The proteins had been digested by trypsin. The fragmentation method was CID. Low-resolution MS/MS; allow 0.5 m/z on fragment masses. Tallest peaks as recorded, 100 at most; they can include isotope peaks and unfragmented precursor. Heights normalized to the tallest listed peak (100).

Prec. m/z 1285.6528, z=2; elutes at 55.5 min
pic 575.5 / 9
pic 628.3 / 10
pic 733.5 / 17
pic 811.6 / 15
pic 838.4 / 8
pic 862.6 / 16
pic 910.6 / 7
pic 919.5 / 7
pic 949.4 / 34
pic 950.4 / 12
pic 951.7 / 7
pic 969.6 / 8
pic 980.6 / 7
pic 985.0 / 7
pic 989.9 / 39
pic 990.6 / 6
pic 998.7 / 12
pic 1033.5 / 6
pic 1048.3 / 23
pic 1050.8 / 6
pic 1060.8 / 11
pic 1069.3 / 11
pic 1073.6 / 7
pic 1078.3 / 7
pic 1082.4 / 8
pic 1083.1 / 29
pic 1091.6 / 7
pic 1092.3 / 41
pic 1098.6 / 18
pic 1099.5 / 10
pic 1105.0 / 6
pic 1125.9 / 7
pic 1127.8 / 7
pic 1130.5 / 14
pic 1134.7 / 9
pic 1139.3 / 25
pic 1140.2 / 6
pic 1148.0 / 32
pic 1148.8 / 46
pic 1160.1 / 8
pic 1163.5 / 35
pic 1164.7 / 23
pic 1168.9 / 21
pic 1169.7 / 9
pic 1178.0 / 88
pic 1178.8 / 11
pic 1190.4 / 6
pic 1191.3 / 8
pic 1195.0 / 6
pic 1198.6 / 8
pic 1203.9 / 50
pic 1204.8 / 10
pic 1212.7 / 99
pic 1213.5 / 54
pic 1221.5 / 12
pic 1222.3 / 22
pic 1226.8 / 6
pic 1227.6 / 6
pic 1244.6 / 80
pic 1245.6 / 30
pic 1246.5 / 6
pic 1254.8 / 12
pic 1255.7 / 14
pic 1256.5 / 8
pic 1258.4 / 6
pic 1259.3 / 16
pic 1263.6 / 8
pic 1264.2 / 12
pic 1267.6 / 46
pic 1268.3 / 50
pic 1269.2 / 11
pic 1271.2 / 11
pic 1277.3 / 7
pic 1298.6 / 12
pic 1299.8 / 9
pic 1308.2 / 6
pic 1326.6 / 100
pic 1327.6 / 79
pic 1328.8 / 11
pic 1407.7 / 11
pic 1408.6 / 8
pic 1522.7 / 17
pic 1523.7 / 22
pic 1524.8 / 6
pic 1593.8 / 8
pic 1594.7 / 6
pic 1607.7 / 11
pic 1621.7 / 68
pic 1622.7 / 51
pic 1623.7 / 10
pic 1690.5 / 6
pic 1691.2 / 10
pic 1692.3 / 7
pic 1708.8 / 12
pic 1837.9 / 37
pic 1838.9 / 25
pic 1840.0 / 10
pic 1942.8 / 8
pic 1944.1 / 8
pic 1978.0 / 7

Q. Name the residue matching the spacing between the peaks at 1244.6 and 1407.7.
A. That is a gap of 163.1, so it matches tyrosine (Y) (residue mass 163.1).

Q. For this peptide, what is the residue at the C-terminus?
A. K, that is, lysine.

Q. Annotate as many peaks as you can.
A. 733.5 = y6 | 949.4 = y8 | 1244.6 = y11 | 1407.7 = y12 | 1607.7 = y14 | 1942.8 = y17 | 1098.6 = y19^2 | 1178.0 = y21^2 | 628.3 = b6 | 1163.5 = b11 | 1326.6 = b12 | 1522.7 = b14 | 1621.7 = b15 | 811.6 = b15^2 | 1837.9 = b17 | 919.5 = b17^2 | 998.7 = b19^2 | 1091.6 = b20^2 | 1148.0 = b21^2 | 1212.7 = b22^2 | 1130.5 = y10-17 | 1033.5 = b10-17 | 1978.0 = b19-18 | 1298.6 = a12 | 1593.8 = a15 | 1708.8 = y15 or b16 | 950.4 = y8 M+1 | 1164.7 = b11 M+1 | 1245.6 = y11 M+1 | 1327.6 = b12 M+1 | 1408.6 = y12 M+1 | 1622.7 = b15 M+1 | 1838.9 = b17 M+1

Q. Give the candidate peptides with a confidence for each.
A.
1. SETGPRPHTSLYPVVSEGTWLEK (prob. 99%)

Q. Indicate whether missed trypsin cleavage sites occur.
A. Zero.

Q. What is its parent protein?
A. Cytochrome c oxidase subunit 5A, mitochondrial (CGI_10015197, K1PVD7), residues 37 to 59 (not unique: other genes encoding it, 3).

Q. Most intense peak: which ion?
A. mz=1326.6; ion=b12; description=the first 12 residues (SETGPRPHTSLY), charge 1+

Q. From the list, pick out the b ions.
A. b6, b11, b12, b14, b15, b17, b19, b20, b21 and b22.